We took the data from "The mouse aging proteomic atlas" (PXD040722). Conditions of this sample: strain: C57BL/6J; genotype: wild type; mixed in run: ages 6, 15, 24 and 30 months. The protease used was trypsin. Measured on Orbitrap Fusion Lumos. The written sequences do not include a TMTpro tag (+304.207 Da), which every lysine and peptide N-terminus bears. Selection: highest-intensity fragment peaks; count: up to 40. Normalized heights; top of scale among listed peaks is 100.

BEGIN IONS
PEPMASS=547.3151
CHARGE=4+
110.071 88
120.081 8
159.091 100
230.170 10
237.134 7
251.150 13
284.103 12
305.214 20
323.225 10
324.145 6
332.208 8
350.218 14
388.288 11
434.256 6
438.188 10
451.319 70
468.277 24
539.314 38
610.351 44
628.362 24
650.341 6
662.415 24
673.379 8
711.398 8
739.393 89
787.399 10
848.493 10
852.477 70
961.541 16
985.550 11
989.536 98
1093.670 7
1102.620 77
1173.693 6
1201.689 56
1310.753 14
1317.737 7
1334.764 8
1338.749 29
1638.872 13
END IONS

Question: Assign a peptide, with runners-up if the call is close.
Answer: YAAELHLVHWNPK, 0.99

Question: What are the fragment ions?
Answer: y(1) 451.319, y(3) 662.415, y(4) 848.493, y(5) 985.550, y(8) 1334.764, b(1) 468.277, b(2) 539.314, b(3) 610.351, b(4) 739.393, b(5) 852.477, b(6) 989.536, b(7) 1102.620, b(8) 1201.689, b(9) 1338.749, b(11) 1638.872, y(8)-17 1317.737, a(4) 711.398, a(6) 961.541, a(8) 1173.693, a(9) 1310.753, int. VH 237.134, int. LH 251.150, int. HW 324.145, int. HLV 350.218, int. HWN 438.188, imm H 110.071, imm W 159.091, tag ion 305.214

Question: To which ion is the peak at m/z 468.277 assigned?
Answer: The signal at m/z 468.277 corresponds to b(1), namely the first residue (Y), charge 1+.

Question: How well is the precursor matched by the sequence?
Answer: Taking 547.3146 as the calculated m/z, the error equals +0.9 ppm.

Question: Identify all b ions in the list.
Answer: b1, b2, b3, b4, b5, b6, b7, b8, b9 and b11.

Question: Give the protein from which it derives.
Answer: Carbonic anhydrase 3 (Ca3, P16015), residues 114 to 126.